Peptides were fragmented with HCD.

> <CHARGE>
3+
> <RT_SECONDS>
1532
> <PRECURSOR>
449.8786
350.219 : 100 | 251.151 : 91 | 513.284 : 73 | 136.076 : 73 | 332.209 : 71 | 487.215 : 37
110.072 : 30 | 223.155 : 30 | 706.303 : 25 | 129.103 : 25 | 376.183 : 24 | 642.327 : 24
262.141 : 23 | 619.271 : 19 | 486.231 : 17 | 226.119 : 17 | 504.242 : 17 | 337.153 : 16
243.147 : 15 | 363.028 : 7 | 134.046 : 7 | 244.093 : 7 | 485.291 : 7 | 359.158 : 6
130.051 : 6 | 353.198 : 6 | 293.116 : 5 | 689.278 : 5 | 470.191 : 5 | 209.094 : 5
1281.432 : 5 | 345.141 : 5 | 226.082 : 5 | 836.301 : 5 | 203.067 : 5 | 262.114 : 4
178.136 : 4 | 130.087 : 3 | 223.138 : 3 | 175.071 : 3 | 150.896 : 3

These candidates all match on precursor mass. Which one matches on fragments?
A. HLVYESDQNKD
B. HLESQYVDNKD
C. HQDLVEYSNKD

Best fit: A

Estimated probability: 99%
Annotated peaks: H immonium 110.072; y1 134.046; Y immonium 136.076; internal-SD-CO 175.071; internal-SD 203.067; a2 223.155; internal-NK 243.147; internal-DQ 244.093; b2 251.151; y2 262.141; internal-YE 293.116; b3-H2O 332.209; y6-NH3(2+) 345.141; b3 350.219; y3-NH3 359.158; y3 376.183; a4 485.291; y4-H2O 486.231; y4-NH3 487.215; y4 504.242; b4 513.284; y5 619.271; b5 642.327; y6-NH3 689.278; y6 706.303